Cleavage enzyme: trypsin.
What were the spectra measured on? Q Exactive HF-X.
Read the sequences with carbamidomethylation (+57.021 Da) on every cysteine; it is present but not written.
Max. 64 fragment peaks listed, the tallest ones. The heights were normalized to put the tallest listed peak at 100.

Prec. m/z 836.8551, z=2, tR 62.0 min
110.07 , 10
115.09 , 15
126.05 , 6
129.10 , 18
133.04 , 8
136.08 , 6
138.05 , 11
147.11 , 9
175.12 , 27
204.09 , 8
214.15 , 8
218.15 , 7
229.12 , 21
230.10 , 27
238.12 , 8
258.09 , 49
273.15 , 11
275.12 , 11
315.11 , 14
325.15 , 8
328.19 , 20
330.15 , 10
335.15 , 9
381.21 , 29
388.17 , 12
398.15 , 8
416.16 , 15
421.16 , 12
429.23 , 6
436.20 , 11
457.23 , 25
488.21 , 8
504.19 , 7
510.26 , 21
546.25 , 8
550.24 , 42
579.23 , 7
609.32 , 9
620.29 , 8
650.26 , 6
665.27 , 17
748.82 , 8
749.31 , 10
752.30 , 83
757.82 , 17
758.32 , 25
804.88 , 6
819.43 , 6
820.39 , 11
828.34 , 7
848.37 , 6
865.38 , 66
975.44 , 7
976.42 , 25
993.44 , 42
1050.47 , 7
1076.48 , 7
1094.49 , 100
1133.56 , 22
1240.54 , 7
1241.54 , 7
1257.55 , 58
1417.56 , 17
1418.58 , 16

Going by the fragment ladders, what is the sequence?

The precursor sits at m/z 836.8551 with charge 2+, so the neutral mass is 1671.696 Da.

y ladder as read from the C-terminus, with water plus a proton (19.018) as the base:
y1 175.12: +156.10 = R
y2 335.15: +160.03 = C(+57.02)
y3 436.20: +101.05 = T
y4 550.24: +114.04 = N
y5 665.27: +115.03 = D
y6 752.30: +87.03 = S
y7 865.38: +113.08 = L/I
y8 993.44: +128.06 = Q
y9 1094.49: +101.05 = T
y10 1257.55: +163.06 = Y
Remaining mass between the last y ion and MH+: 415.15 = a gap, not read here

Starting from a proton (1.007), the b series reads from the N-terminus:
b 416.16: +415.15 = a gap, not read here
b 579.23: +163.07 = Y

Combined: [415.15]YTQLSDNTCR. These steps give only the mass of each gap. Mass does not tell L from I, so L stands for either.

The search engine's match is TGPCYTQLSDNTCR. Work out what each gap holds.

TGPC(+57.02) weighs 415.153, for the gap of 415.15.
Whole peptide: calculated 1671.698 Da, measured 1671.696.

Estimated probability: 0.99
Interpreted peaks: 133.04 = imm C(cam), 136.08 = imm Y, 175.12 = y1, 230.10 = PC-CO internal, 238.12 = b3-H2O, 258.09 = PC internal, 315.11 = GPC internal, 335.15 = y2, 388.17 = a4, 398.15 = b4-H2O, 416.16 = b4, 421.16 = PCY internal, 436.20 = y3, 488.21 = y8-H2O 2+, 550.24 = y4, 579.23 = b5, 650.26 = PCYTQ internal, 665.27 = y5, 748.82 = y12-H2O 2+, 749.31 = y12-NH3 2+, 752.30 = y6, 757.82 = y12 2+, 758.32 = y12 2+ iso1, 828.34 = parent-NH3 2+, 865.38 = y7, 976.42 = y8-NH3, 993.44 = y8, 1076.48 = y9-H2O, 1094.49 = y9, 1257.55 = y10